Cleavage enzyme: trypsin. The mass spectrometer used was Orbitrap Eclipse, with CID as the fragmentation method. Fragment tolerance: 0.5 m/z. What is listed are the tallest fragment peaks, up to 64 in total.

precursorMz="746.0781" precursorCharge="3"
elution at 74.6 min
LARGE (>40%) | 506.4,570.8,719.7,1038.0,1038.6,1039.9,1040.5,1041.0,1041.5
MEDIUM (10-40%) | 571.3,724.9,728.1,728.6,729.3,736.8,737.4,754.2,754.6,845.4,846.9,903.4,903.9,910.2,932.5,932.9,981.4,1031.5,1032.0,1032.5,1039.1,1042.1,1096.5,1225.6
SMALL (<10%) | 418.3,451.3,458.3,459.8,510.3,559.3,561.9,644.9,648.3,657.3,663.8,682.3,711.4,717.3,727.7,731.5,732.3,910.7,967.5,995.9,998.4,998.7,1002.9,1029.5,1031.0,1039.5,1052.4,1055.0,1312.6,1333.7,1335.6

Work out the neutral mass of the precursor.
2235.212 Da = 3 × (m/z − 1.00728).

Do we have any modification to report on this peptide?
Yes, the peptide bears a TMTpro tag on the N-terminus.

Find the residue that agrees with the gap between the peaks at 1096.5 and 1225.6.
The interval measures 129.1 and matches glutamate (E), residue mass 129.0.

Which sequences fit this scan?
#1 [TMTpro]-IETVYADETRPLLQGAR (confidence 0.99)

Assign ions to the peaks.
657.3,y_6
754.6,y_7
506.4,y_9(2+)
570.8,y_10(2+)
845.4,y_15(2+)
910.2,y_16(2+)
418.3,b_1
648.3,b_3
981.4,b_6
1096.5,b_7
1225.6,b_8
846.9,b_12(2+)
903.4,b_13(2+)
967.5,b_14(2+)
995.9,b_15(2+)
1032.0,b_16(2+)
737.4,y_7-NH3
663.8,y_12(2+) or b_9(2+)

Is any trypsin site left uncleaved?
No missed cleavages.